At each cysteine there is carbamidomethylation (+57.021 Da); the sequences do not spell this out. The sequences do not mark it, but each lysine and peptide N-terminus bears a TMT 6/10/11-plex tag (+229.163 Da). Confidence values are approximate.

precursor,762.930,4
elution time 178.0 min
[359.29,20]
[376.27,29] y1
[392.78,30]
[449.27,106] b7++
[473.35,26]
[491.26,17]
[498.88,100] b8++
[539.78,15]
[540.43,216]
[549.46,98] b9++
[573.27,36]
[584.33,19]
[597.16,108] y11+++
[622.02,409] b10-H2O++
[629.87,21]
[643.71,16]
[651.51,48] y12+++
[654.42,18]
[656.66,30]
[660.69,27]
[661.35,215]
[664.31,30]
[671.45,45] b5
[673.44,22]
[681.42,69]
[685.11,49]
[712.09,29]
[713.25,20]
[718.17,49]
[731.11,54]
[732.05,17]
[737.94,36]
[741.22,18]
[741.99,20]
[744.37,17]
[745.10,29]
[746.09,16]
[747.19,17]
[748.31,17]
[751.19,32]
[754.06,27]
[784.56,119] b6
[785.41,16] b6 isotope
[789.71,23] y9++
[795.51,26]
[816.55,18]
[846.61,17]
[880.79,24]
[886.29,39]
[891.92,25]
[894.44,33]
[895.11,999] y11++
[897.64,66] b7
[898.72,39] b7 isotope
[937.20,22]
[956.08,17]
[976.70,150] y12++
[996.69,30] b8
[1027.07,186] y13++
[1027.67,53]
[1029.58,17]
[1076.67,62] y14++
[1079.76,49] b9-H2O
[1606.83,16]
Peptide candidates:
1. EALAGLLVTYPNSQEAENWKK [confident, 99%]
PTMs: only the fixed ones
Monoisotopic mass: 3047.6900 Da
Intensity explained: 63%
Bonds covered: 8 of 20
Protein's organism: Homo sapiens
Neutral mass: 3047.691 Da
Order taken from the database: E1-G5, P11-N12, S13-K20

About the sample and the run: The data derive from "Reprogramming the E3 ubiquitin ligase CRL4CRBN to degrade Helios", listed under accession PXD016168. The specimen is from Homo sapiens. Sample details: run type: fraction series; strain: Jurkat; material: cells; health: T-cell acute lymphoblastic leukemia cell line; time: 4 hours; tmt channels: vehicle (DMSO) x3, ALV1 1 µM, ALV2 1 µM; fraction: 8. Protease used: trypsin. Tandem mass spectra were obtained on Orbitrap Fusion Lumos by means of CID fragmentation. The fragment scans are low resolution (about ±0.5 m/z).